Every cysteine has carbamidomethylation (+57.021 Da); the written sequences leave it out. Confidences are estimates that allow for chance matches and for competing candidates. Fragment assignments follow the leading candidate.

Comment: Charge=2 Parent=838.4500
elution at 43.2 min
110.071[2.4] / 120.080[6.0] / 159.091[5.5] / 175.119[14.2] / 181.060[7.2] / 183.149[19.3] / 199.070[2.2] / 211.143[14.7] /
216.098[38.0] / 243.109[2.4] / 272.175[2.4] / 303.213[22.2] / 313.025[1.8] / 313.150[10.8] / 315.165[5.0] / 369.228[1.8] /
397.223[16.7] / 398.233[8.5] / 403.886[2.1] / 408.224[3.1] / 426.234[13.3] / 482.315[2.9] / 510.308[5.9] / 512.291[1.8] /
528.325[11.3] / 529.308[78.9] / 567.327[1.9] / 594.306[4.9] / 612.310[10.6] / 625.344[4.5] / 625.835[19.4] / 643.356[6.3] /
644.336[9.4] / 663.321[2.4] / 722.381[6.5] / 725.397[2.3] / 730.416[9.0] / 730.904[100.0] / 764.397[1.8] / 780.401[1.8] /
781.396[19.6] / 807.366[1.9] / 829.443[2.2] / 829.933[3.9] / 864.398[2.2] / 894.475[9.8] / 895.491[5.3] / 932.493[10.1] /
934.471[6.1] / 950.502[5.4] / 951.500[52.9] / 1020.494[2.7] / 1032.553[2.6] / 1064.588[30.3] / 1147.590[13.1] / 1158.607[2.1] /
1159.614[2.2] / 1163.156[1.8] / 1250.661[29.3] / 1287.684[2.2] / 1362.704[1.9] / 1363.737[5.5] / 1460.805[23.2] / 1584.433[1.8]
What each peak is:
mz,ion
175.119,y1 +R
303.213,y2 +K
529.308,y4 +PQ(+0.98)
644.336,y5 +D
781.396,y6 +H
894.475,y7 +L
951.500,y8 +G
1064.588,y9 +I
1250.661,y10 +W
625.835,y10 2+
1363.737,y11 +I
1460.805,y12 +P
730.904,y12 2+
216.098,b2 +SQ
313.150,b3 +P
426.234,b4 +I
612.310,b5 +W
725.397,b6 +I
1032.553,b9 +GLH
1147.590,b10 +D
934.471,y8-NH3
199.070,b2-NH3
408.224,b4-H2O
594.306,b5-H2O
829.443,p-H2O 2+
829.933,p-NH3 2+
183.149,PI-CO internal
211.143,PI internal
397.223,PIW internal
510.308,PIWI internal
567.327,PIWIG internal
110.071,immonium H
159.091,immonium W
Suggested sequence: SQPIWIGLHDPQ(+0.98)KR (very high)
Modifications: deamidation on Q12
Chemical formula: C76H118N22O21
Backbone bonds with an ion: 11 of 13
Protein match: Regenerating islet-derived protein 4 (REG4, Q9BYZ8)
Organism: Homo sapiens
Precursor neutral mass: 1674.885 Da
Order taken from the database: S1-Q2, P11-Q12

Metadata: Sample source (organism): Homo sapiens. For digestion, trypsin was used. The data were collected using HCD fragmentation.